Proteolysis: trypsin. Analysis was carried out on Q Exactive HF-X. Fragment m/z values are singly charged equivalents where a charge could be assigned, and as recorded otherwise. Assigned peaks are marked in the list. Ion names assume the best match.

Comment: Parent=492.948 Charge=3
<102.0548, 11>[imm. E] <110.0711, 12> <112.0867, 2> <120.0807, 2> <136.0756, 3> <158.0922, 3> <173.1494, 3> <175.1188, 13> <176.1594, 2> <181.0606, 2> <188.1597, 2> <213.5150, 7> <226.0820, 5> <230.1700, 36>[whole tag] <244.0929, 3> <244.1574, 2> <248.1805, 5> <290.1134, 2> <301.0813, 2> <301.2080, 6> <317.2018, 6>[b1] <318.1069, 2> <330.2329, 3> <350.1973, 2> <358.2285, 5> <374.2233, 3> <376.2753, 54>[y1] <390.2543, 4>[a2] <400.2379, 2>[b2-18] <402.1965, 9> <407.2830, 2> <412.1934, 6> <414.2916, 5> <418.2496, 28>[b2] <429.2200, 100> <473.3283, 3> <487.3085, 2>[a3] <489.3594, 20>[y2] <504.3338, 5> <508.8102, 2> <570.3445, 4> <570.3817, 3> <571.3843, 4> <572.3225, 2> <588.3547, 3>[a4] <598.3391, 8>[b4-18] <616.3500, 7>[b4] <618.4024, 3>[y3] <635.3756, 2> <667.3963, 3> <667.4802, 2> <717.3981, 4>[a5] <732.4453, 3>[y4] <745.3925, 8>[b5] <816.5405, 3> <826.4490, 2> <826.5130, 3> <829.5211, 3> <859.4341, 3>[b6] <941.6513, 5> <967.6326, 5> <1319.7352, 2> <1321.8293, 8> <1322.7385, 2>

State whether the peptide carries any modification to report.
Yes, it bears a TMT 6/10/11-plex tag on the N-terminus and a TMT 6/10/11-plex tag on K9.

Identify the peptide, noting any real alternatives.
1. [+229.1629]-STPTENELK[+229.1629] | 0.99